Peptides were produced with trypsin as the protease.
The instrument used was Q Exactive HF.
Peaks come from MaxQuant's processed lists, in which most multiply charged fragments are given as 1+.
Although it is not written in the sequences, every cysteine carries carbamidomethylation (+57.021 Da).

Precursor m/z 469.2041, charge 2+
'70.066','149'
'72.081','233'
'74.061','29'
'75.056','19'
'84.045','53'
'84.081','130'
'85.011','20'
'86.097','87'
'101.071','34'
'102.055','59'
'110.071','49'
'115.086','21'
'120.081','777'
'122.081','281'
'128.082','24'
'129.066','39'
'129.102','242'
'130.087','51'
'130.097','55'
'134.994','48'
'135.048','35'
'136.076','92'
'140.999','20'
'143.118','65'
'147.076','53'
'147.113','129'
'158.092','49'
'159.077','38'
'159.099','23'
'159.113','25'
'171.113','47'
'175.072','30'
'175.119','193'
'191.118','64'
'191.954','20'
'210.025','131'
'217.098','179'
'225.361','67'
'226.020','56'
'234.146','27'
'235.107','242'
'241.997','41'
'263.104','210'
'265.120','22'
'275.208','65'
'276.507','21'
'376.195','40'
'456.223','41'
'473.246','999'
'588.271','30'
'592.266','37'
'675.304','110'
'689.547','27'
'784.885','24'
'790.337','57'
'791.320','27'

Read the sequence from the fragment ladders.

A precursor at m/z 469.2041 with charge 2+ means a neutral mass of 936.394 Da.

Here is the y series, read from the C-terminus and starting from water plus a proton (19.018):
y1 175.119: +156.101 = R
y3 376.195: +201.076 = tentatively N + S, order unknown
y4 473.246: +97.051 = P
y5 588.271: +115.025 = D
y6 675.304: +87.033 = S
y7 790.337: +115.033 = D
From the final y ion to the whole peptide (MH+): 147.06 = F

These steps get as far as FDSDP<201.076>R, leaving the gaps open.

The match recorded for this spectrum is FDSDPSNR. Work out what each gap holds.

- SN: calculated 201.075, observed 201.076
The whole peptide comes to 936.394 Da, against 936.394 measured.

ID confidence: 99%
Annotated peaks: 175.119 [y1] | 376.195 [y3] | 473.246 [y4] | 588.271 [y5] | 675.304 [y6] | 790.337 [y7] | 263.104 [b2] | 158.092 [y1-NH3] | 456.223 [y4-NH3] | 235.107 [a2] | 70.066 [imm P] | 120.081 [imm F]